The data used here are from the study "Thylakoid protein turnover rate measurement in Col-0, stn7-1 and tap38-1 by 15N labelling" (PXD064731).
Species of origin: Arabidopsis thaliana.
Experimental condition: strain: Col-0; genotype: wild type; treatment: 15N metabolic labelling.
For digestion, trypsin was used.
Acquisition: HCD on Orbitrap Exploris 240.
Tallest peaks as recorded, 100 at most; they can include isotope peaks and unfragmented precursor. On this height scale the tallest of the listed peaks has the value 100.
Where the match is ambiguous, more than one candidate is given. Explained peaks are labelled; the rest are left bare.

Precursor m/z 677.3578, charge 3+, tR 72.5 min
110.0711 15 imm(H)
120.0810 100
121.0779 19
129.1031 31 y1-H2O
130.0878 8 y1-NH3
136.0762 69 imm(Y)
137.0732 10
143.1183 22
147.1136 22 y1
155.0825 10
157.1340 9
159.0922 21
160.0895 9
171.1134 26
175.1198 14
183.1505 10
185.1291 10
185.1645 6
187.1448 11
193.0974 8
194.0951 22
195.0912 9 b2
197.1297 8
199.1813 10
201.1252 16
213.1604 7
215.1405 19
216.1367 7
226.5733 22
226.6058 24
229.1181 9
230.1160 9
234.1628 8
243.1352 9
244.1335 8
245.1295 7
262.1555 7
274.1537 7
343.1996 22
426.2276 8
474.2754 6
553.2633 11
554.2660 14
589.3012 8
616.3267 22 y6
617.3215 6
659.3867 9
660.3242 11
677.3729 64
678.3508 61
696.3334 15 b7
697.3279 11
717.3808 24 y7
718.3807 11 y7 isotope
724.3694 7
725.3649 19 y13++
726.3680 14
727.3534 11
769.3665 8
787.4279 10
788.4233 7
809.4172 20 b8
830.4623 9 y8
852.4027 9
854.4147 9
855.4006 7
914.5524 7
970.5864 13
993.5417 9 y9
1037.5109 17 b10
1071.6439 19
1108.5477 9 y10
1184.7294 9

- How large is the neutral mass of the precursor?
  By the relation M = (m/z − 1.00728) × 3, M is 2029.052 Da.

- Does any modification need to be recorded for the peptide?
  None.

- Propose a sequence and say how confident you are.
  GHLSVSDLLDYITPDSGIK
ID confidence: secure, 99%
Alternative assignments: n/a